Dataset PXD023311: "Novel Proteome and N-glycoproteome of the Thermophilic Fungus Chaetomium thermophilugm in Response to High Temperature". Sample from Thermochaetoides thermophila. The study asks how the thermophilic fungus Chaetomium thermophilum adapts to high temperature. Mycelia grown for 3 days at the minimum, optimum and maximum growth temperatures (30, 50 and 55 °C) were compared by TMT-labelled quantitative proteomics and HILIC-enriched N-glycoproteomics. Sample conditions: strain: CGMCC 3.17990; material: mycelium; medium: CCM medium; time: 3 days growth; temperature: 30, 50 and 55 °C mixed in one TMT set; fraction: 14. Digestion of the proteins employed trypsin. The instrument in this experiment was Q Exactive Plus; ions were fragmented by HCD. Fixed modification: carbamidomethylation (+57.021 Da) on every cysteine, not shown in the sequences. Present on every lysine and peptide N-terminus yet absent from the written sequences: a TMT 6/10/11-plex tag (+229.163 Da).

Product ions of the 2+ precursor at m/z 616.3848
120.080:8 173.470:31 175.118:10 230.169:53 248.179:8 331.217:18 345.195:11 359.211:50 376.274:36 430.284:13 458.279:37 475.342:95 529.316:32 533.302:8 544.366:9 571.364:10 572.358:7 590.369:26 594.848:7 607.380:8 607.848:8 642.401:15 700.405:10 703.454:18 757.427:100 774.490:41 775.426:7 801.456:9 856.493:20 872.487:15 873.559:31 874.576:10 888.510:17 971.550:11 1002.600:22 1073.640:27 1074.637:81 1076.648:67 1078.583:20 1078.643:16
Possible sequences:
1. EVALDVK: 0.99
Modifications: only the fixed ones | Mass error: -3.2 ppm | Explained intensity: 59% | Cleavages seen: 6 of 6 | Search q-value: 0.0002 | Protein match: Coenzyme A synthetase-like protein (CTHT_0063670, G0SEG5) | Protein positions: 137-143 | Neutral mass: 1230.755 Da | Stretches of unproven order: none
Annotated peaks: 757.427 b5, 475.342 y2, 230.169 cleaved tag, 359.211 b1, 774.490 y5, 458.279 b2, 376.274 y1, 529.316 b3, 873.559 y6, 590.369 y3, 856.493 b6, 703.454 y4, 331.217 a1, 642.401 b4, 430.284 a2, 607.380 p-H2O^2+, 572.358 y3-H2O
Likely interfering peptide: DIIETAVSR (2+, m/z 616.85): 175.118 y1, 533.302 y5, 571.364 b3, 700.405 b4, 775.426 y7, 801.456 b5, 872.487 b6, 888.510 y8